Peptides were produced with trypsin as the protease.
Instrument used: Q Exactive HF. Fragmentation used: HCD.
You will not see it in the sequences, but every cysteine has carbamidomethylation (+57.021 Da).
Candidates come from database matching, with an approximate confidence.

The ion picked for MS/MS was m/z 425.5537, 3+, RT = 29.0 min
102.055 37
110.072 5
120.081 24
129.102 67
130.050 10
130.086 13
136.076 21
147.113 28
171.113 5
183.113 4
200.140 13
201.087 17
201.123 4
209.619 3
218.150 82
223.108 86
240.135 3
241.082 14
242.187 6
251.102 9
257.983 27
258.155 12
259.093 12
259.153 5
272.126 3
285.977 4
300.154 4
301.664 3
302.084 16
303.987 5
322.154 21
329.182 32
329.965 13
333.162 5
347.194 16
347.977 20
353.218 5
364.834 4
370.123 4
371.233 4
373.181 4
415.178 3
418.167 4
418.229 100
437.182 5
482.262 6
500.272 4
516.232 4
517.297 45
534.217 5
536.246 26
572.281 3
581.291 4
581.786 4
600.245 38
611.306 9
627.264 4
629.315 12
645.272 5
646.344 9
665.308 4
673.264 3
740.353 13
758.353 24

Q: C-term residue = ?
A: Lysine, i.e. K.

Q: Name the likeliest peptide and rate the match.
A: {"LKEEEEVAEAK": "99%"}

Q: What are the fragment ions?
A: 102.055 -> imm E | 129.102 -> y1-H2O | 130.086 -> y1-NH3 | 147.113 -> y1 | 171.113 -> internal-VA | 200.140 -> y2-H2O | 201.087 -> internal-AE | 201.123 -> y2-NH3 | 209.619 -> y4^2 | 218.150 -> y2 | 241.082 -> internal-EE-H2O | 242.187 -> b2 | 259.093 -> internal-EE | 259.153 -> y5^2 | 272.126 -> internal-AEA | 300.154 -> internal-EVA | 329.182 -> y3-H2O | 347.194 -> y3 | 353.218 -> b3-H2O | 371.233 -> b3 | 418.229 -> y4 | 482.262 -> b4-H2O | 500.272 -> b4 | 516.232 -> internal-KEEE | 517.297 -> y5 | 572.281 -> y10-H2O^2 | 581.291 -> y10^2 | 611.306 -> b5-H2O | 629.315 -> b5 | 646.344 -> y6 | 740.353 -> b6-H2O | 758.353 -> b6

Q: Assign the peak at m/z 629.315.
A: The peak at m/z 629.315 is b5: the first 5 residues (LKEEE), charge 1+.

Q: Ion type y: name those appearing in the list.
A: y1, y2, y3, y4, y5, y6 and y10.